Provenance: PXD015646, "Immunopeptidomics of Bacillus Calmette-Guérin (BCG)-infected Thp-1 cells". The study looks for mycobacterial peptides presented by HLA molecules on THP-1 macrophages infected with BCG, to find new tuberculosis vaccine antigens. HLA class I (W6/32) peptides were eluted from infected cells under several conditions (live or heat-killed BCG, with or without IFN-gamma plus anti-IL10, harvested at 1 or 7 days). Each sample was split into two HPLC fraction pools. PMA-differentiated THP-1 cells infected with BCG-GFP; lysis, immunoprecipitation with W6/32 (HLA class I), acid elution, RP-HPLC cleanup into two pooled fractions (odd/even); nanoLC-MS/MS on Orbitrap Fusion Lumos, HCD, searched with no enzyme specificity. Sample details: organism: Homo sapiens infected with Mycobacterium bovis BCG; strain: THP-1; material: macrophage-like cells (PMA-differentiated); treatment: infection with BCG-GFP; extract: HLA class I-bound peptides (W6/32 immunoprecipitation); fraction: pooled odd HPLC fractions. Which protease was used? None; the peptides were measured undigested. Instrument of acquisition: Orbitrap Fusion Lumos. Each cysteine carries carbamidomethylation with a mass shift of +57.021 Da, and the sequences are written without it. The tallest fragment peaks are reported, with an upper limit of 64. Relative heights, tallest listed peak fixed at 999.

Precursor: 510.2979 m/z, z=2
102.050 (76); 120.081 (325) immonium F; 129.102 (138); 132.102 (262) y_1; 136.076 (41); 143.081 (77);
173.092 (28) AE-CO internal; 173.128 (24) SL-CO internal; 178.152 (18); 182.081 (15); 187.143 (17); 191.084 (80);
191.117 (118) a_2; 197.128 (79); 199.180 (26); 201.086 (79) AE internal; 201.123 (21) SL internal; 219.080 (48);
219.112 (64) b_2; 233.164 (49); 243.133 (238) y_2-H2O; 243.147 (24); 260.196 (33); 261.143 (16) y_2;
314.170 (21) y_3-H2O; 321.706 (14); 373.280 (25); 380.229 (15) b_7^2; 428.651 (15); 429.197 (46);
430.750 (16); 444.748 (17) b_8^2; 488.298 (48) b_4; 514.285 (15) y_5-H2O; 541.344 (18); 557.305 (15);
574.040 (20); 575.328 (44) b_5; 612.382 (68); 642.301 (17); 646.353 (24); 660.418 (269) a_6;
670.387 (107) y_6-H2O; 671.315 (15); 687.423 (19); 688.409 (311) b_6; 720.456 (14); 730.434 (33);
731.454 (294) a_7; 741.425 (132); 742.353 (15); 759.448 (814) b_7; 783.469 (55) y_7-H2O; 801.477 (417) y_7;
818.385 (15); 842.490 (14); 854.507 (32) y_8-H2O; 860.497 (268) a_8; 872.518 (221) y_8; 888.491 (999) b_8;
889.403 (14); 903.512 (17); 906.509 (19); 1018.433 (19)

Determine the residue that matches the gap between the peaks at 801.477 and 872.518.
Delta = 71.041; match: alanine (A) (residue mass 71.037).

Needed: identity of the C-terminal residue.
Leucine or isoleucine, i.e. L/I.

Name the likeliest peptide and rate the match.
1. FAIRSLAEL (prob. 99%)

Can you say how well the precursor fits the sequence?
Using the theoretical m/z of 510.2978, one obtains an error of +0.1 ppm.

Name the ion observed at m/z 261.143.
The ion observed at m/z 261.143 is y_2. It represents the last 2 residues (EL), charge 1+.

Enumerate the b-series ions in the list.
b2, b4, b5, b6, b7 and b8.